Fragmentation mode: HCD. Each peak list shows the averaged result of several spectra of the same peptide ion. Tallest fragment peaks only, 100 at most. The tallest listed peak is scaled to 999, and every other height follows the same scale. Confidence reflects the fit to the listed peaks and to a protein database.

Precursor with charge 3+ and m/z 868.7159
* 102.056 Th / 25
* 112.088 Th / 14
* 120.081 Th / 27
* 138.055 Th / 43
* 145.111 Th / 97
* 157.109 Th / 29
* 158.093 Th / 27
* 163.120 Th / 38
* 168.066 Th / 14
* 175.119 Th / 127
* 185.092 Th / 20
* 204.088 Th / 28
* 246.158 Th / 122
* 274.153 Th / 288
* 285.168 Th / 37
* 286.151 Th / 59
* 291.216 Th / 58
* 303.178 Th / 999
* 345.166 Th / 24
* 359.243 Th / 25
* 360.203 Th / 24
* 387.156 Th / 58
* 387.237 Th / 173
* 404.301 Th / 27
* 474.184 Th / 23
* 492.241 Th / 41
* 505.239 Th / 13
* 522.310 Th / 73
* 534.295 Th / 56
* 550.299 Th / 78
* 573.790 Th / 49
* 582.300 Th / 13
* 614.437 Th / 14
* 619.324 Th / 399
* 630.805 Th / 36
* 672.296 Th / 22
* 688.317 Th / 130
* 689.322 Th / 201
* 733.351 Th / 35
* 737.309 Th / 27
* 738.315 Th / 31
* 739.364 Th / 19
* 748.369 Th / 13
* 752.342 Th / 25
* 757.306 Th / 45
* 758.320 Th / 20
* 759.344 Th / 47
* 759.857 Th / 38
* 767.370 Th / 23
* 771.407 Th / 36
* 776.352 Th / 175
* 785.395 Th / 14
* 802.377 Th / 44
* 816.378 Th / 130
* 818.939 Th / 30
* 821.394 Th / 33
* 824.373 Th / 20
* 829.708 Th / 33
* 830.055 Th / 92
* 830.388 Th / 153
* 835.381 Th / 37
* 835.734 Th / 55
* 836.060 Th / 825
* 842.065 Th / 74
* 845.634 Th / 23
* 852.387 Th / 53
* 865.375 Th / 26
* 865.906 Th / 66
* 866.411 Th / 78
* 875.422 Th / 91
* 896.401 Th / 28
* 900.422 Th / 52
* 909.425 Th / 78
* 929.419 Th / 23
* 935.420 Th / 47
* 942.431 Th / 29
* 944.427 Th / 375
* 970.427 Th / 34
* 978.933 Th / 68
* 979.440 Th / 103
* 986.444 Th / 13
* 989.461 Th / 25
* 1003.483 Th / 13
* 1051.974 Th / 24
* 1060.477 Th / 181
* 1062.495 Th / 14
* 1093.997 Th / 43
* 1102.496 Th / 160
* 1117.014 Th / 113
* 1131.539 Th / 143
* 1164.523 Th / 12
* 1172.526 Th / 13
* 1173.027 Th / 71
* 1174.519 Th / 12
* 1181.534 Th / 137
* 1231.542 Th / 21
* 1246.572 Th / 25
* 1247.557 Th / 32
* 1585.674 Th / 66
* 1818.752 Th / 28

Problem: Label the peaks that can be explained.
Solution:
y1 +R: 175.119
y2 +Q: 303.178
y4 +SD: 505.239
y6 +PS: 689.322
y6++: 345.166
y7 +S: 776.352
y8 +V: 875.422
y9 +Q: 1003.483
y11 +AG: 1131.539
y12 +D: 1246.572
y14++ +RD: 759.344
y16++ +GE: 852.387
y18++ +PS: 944.427
b1 +(itraq4)-E: 274.153
b2 +L: 387.237
b3 +Y: 550.299
b11++: 737.309
b14++ +AGQ: 865.375
y1-H2O: 157.109
y1-NH3: 158.093
y2-H2O: 285.168
y2-NH3: 286.151
y6-NH3: 672.296
y9-NH3: 986.444
y18-H2O++: 935.420
y19-H3PO4++: 978.933
y21-H3PO4++: 1117.014
b4-H3PO4: 619.324
b8-H3PO4: 989.461
b10-H3PO4++: 630.805
b11-H3PO4++: 688.317
b13-H3PO4++: 752.342
b14-H3PO4++: 816.378
b15-H3PO4++: 865.906
b16-H3PO4++: 909.425
b20-H3PO4++: 1102.496
a1: 246.158
a2: 359.243
a3: 522.310
p-H3PO4+++: 836.060
internal-PS: 185.092
internal-PSSD: 387.156
immonium E: 102.056
immonium R-NH3: 112.088
whole tag: 145.111
y14++ M+1: 759.857
b15-H3PO4++ M+1: 866.411
y19-H3PO4++ M+1: 979.440
y12 M+1: 1247.557

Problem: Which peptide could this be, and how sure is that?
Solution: (itraq4)-ELYS(ph)PSGERDDAGQVSPSSDQR
Probability: 0.98

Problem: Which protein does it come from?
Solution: Synemin (Synm, Q70IV5), residues 1072 to 1093.

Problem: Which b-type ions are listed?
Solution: b1, b2, b3, b11 and b14.